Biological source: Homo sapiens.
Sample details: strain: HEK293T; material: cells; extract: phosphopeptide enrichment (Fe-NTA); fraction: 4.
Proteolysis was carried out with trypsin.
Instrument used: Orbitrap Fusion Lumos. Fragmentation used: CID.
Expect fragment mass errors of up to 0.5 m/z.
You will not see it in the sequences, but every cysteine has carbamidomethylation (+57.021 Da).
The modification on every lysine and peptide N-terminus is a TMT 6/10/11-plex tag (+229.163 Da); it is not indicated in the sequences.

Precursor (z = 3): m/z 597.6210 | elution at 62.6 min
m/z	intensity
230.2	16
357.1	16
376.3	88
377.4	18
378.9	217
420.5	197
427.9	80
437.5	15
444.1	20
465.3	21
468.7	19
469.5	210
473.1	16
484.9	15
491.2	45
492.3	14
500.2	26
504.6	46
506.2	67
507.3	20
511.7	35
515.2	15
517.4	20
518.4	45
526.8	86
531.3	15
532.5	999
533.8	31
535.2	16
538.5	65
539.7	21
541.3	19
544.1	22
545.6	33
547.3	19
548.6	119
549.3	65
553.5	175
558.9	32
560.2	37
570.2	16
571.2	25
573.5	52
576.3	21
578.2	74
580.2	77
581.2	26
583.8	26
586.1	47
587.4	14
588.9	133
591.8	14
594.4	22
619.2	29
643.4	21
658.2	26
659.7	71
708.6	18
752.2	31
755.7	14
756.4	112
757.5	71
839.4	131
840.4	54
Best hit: FEIHT[Phospho]PVS[Phospho]DK, probability 0.99
Chemical formula: C69[13C]8H123N15[15N]2O27P2 | Error: -2.6 ppm | Share of listed intensity explained: 31% | Source protein: Transcription termination factor 1 (TTF1, Q15361) | Protein's organism: Homo sapiens | Order taken from the database: F1-E2, I3-H4, T5-V7
Peak labels: 376.3 [y1] | 377.4 [y1 iso1] | 378.9 [b4(2+) or y5-H3PO4(2+)] | 420.5 [b5-H3PO4(2+)] | 469.5 [b5(2+) or y6-H3PO4(2+)] | 491.2 [y2] | 492.3 [y2 iso1] | 506.2 [b2] | 507.3 [b2 iso1] | 560.2 [y3-H3PO4] | 594.4 [y8-H3PO4(2+)] | 643.4 [y8(2+)] | 658.2 [y3] | 756.4 [b4] | 839.4 [b5-H3PO4] | 840.4 [b5-H3PO4 iso1]